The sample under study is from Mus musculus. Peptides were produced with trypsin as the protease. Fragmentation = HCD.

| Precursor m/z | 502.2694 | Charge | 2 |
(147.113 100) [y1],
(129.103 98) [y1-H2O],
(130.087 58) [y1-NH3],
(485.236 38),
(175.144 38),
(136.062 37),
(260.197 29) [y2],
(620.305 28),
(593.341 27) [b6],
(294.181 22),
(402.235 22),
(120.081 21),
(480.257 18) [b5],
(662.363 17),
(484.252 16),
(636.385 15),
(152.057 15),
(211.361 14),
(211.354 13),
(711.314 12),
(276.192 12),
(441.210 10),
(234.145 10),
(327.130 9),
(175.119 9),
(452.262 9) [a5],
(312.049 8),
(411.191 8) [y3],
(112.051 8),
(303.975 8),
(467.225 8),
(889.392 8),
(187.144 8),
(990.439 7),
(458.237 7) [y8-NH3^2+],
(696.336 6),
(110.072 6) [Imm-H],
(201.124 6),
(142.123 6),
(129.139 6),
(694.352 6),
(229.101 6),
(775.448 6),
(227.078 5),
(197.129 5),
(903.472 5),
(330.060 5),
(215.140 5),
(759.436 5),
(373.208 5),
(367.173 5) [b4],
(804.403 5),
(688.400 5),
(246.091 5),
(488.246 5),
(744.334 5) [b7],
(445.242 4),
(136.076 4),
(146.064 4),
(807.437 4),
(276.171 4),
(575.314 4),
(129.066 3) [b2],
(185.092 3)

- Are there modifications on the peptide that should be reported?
  Yes. Modification entry: trioxidation on C7.

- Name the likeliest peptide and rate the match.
  AGTHILC[Trioxidation]IK
ID confidence: fairly high

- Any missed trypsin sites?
  No.

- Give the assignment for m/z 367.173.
  m/z 367.173 corresponds to b4, i.e. the first 4 residues (AGTH), charge 1+.